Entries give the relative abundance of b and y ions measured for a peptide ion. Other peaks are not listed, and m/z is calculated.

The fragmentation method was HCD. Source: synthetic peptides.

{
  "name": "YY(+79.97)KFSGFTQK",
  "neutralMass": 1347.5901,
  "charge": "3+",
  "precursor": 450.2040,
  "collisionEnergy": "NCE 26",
  "mz": [147.1128, 262.1474, 275.1714, 334.1741, 341.6355, 376.2191, 385.1515, 407.1003, 413.6622, 471.7558, 487.1964, 523.2875, 535.1953, 537.7203, 580.3090, 593.2706, 601.7495, 667.3409, 682.2637, 769.2957, 814.4094, 826.3171, 973.3856, 1074.4332],
  "height": [180, 50, 50, 30, 20, 260, 80, 130, 40, 90, 50, 160, 70, 60, 370, 999, 50, 180, 60, 30, 80, 40, 40, 30],
  "assignment": ["y1", "y4 2+", "y2", "y6 2+", "b4 2+", "y3", "b5 2+", "b2", "b6 2+", "y8 2+", "b7 2+", "y4", "b3", "b8 2+", "y5", "y9 2+", "b9 2+", "y6", "b4", "b5", "y7", "b6", "b7", "b8"]
}

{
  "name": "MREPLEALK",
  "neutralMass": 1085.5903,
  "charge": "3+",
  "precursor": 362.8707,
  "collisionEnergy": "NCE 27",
  "mz": [147.1128, 209.0994, 257.6258, 260.1969, 288.1489, 314.1678, 331.2340, 335.7103, 378.6891, 417.1915, 460.2766, 478.2822, 514.2442, 573.3607, 627.3283, 670.4134, 756.3709, 827.4080],
  "height": [559, 90, 290, 330, 140, 70, 380, 40, 20, 779, 859, 130, 999, 110, 290, 20, 50, 20],
  "assignment": ["y1", "b3 2+", "b4 2+", "y2", "b2", "b5 2+", "y3", "y6 2+", "b6 2+", "b3", "y4", "y8 2+", "b4", "y5", "b5", "y6", "b6", "b7"]
}

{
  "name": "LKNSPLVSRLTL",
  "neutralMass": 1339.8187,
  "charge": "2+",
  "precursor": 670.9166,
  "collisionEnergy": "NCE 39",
  "mz": [132.1019, 233.1496, 242.1863, 356.2292, 443.2613, 449.7896, 502.3347, 540.3140, 589.3668, 614.3746, 688.4352, 801.5193, 839.4985, 898.5720, 985.6041, 1099.6470],
  "height": [180, 80, 250, 250, 40, 40, 80, 40, 190, 150, 230, 160, 60, 999, 450, 839],
  "assignment": ["y1", "y2", "b2", "b3", "b4", "y8 2+", "y4", "b5", "y5", "y11 2+", "y6", "y7", "b8", "y8", "y9", "y10"]
}

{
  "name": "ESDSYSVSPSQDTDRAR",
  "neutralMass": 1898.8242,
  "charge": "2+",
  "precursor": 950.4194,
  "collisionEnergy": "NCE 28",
  "mz": [175.1190, 246.1561, 402.2572, 419.1409, 523.2547, 566.7707, 582.2042, 616.3049, 618.3318, 659.8209, 669.2362, 741.3526, 768.3046, 784.8686, 842.3821, 855.3367, 885.8981, 1045.5021, 1132.5342, 1282.5070, 1318.6345, 1498.5815],
  "height": [50, 20, 260, 20, 20, 70, 10, 40, 200, 20, 20, 20, 20, 999, 70, 40, 200, 60, 50, 40, 20, 50],
  "assignment": ["y1", "y2", "y3", "b4", "y9 2+", "y10 2+", "b5", "y11 2+", "y5", "y12 2+", "b6", "y13 2+", "b7", "y14 2+", "y15 2+", "b8", "y16 2+", "y9", "y10", "b12", "y12", "b14"]
}

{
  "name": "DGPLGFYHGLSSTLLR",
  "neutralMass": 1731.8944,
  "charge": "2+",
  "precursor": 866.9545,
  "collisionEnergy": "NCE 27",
  "mz": [175.1190, 270.1085, 288.2030, 383.1925, 401.2871, 440.2140, 492.2853, 502.3347, 573.8170, 587.2824, 589.3668, 647.3511, 675.8619, 750.3457, 780.9303, 789.4828, 809.4410, 846.5043, 887.4046, 944.4261, 983.5632, 1057.5101, 1144.5422, 1146.6266, 1293.6949, 1350.7164, 1445.7059, 1463.8005, 1558.7900],
  "height": [80, 110, 20, 20, 20, 70, 50, 20, 40, 120, 40, 70, 250, 70, 250, 60, 999, 420, 160, 40, 360, 60, 20, 260, 80, 150, 10, 20, 30],
  "assignment": ["y1", "b3", "y2", "b4", "y3", "b5", "y9 2+", "y4", "y10 2+", "b6", "y5", "y11 2+", "y12 2+", "b7", "y14 2+", "y7", "y15 2+", "y8", "b8", "b9", "y9", "b10", "b11", "y10", "y11", "y12", "b14", "y13", "b15"]
}

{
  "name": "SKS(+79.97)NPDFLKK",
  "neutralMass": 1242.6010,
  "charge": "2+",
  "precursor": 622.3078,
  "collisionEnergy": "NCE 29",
  "mz": [147.1128, 216.1343, 275.2078, 383.1326, 388.2918, 497.1756, 535.3602, 650.3872, 709.2552, 747.4399, 861.4828, 969.4077, 1028.4812, 1097.5027],
  "height": [340, 999, 220, 40, 100, 30, 230, 40, 110, 470, 350, 100, 260, 100],
  "assignment": ["y1", "b2", "y2", "b3", "y3", "b4", "y4", "y5", "b6", "y6", "y7", "b8", "y8", "b9"]
}

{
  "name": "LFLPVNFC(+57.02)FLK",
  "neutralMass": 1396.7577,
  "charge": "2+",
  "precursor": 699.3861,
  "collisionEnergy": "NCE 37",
  "mz": [147.1128, 260.1969, 261.1598, 374.2438, 407.2653, 512.7679, 567.2960, 714.3643, 828.4073, 927.4757, 1024.5284, 1137.6125],
  "height": [80, 80, 999, 20, 100, 120, 180, 110, 250, 120, 320, 40],
  "assignment": ["y1", "y2", "b2", "b3", "y3", "y8 2+", "y4", "y5", "y6", "y7", "y8", "y9"]
}

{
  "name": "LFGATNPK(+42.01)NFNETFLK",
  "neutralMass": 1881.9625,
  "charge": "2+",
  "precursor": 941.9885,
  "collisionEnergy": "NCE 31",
  "mz": [147.1128, 260.1969, 261.1598, 318.1812, 389.2183, 407.2653, 490.2660, 508.3130, 604.3090, 637.3555, 640.3377, 697.3591, 751.3985, 898.4669, 1012.5098, 1182.6154, 1279.6681, 1393.7111, 1494.7587, 1622.8173],
  "height": [70, 100, 140, 210, 30, 70, 20, 90, 70, 60, 440, 20, 110, 160, 280, 130, 999, 150, 90, 30],
  "assignment": ["y1", "y2", "b2", "b3", "b4", "y3", "b5", "y4", "b6", "y5", "y10 2+", "y11 2+", "y6", "y7", "y8", "y9", "y10", "y11", "y12", "y14"]
}